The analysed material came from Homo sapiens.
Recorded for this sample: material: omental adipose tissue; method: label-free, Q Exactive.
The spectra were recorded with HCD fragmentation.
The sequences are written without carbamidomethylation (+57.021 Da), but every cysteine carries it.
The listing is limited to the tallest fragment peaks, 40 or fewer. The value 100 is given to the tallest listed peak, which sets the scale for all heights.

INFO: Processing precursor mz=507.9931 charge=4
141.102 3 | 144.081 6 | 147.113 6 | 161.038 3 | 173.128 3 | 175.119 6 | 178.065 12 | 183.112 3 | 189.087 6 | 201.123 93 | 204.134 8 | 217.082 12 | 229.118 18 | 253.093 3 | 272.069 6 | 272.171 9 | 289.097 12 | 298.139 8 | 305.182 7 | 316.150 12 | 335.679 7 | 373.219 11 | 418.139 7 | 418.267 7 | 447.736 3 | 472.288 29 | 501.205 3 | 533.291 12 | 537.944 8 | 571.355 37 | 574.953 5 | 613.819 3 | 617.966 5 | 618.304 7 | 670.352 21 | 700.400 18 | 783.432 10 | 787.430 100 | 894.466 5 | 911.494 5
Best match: CQEPCKDTVQIHDITGK
Match probability: 99%
Modifications: only the fixed ones
Chemical formula: C83H137N25O30S2
Monoisotopic mass: 2027.9405 Da
Error: +1.4 ppm
Matched intensity: 52%
Backbone bonds with an ion: 11 of 16
Protein: Fibrinogen gamma chain (FGG, P02679)
Protein's organism: Homo sapiens
Marked peaks: y(1) at 147.113, int(DT-28) at 189.087, y(4)-17^2 at 201.123, y(2) at 204.134, int(DT) at 217.082, int(DI) at 229.118, int(HD) at 253.093, b(2)-17 at 272.069, b(2) at 289.097, int(DTV-18) at 298.139, y(3) at 305.182, int(DTV) at 316.150, y(6)^2 at 335.679, b(3) at 418.139, y(4) at 418.267, y(8)-17^2 at 447.736, y(5) at 533.291, y(14)^3 at 537.944, y(11)^2 at 613.819, y(6) at 670.352, y(7) at 783.432, y(8)-17 at 894.466, y(8) at 911.494